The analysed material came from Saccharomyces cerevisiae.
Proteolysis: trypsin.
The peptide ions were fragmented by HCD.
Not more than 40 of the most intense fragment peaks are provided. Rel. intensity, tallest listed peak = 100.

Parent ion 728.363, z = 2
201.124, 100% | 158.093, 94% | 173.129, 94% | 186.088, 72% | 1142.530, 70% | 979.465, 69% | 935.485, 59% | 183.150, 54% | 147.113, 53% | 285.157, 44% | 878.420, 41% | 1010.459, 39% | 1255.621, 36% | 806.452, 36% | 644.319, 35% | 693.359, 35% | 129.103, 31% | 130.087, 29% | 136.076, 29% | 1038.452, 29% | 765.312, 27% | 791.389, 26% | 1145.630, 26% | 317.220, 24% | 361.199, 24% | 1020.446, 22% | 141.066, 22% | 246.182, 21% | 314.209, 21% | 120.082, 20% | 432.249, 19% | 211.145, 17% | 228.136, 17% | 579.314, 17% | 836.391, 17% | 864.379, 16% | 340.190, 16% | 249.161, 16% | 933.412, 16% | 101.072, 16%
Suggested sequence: TVIYTSFGPEWR
Est. probability: 0.90
Runners-up: nothing close
Modifications: none | Backbone bonds with an ion: 7 of 11 | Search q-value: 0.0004 | Source protein: Mitochondrial chaperone BCS1 (BCS1, P32839) | Position in protein: 203-214
Ion assignments:
120.082 imm F
136.076 imm Y
158.093 y(1)-NH3
173.129 a(2)
201.124 b(2)
314.209 b(3)
361.199 y(2)
644.319 y(5)
791.389 y(6)
878.420 y(7)
979.465 y(8)
1142.530 y(9)
1255.621 y(10)